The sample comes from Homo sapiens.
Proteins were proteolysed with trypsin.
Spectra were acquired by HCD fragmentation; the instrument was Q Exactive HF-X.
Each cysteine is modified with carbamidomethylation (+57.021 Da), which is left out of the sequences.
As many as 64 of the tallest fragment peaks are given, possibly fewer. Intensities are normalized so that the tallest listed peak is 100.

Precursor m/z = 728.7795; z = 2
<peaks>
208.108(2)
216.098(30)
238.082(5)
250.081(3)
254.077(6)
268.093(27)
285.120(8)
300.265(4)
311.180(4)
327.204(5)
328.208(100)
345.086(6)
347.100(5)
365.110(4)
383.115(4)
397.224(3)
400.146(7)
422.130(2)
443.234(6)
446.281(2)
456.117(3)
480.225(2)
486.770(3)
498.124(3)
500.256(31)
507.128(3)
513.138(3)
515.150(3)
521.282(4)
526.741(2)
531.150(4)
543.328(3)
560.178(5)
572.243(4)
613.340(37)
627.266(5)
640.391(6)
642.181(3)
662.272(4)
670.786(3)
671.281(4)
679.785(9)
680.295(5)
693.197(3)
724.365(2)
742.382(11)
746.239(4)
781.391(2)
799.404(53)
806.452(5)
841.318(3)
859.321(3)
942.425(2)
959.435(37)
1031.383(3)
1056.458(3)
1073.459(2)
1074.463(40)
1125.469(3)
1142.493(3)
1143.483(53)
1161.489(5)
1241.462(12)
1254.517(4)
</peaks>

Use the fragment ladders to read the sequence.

The uncharged mass of the precursor at m/z 728.7795 (2+) is 1455.544 Da.

Series: y; read from: C-terminus; start: water plus a proton (19.018):
y? 328.208: +309.190 = unidentified residues
y? 443.234: +115.026 = D
y? 500.256: +57.022 = G
y? 613.340: +113.084 = L/I
y? 742.382: +129.042 = E
y? 799.404: +57.022 = G
y? 959.435: +160.031 = C(+57.02)
y? 1074.463: +115.028 = D
y? 1241.462: +166.999 = S(+79.97)
From the final y ion to the whole peptide (MH+): 215.09 = possibly N + T, or Q + S

b series, N-terminal end first, starting from the mass of a proton (1.007):
b2 216.098: +215.091 = possibly N + T, or Q + S
b? 498.124: +282.026 = unidentified residues

Result: <gap 215.091>S(ph)DCGELGD<gap 309.190>, incomplete where a mass is shown. L = Leu or Ile.

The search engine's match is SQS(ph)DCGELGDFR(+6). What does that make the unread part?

The gap of 215.091 is SQ, calculated 215.091.
The gap of 309.190 is FR(+6), calculated 309.190.
Whole peptide: calculated 1455.543 Da, measured 1455.544.

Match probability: 0.99
Identified fragments: 216.10: b2; 285.12: b3-H3PO4; 311.18: y2-NH3; 328.21: y2; 347.10: CGE internal; 400.15: b4-H3PO4; 443.23: y3; 480.23: y8++; 498.12: b4; 500.26: y4; 560.18: b5-H3PO4; 572.24: y10-H3PO4++; 613.34: y5; 679.79: precursor-H3PO4++; 724.37: y6-H2O; 742.38: y6; 746.24: b7-H3PO4; 781.39: y7-H2O; 799.40: y7; 859.32: b8-H3PO4; 959.44: y8; 1031.38: b10-H3PO4; 1056.46: y9-H2O; 1074.46: y9; 1143.48: y10-H3PO4; 1241.46: y10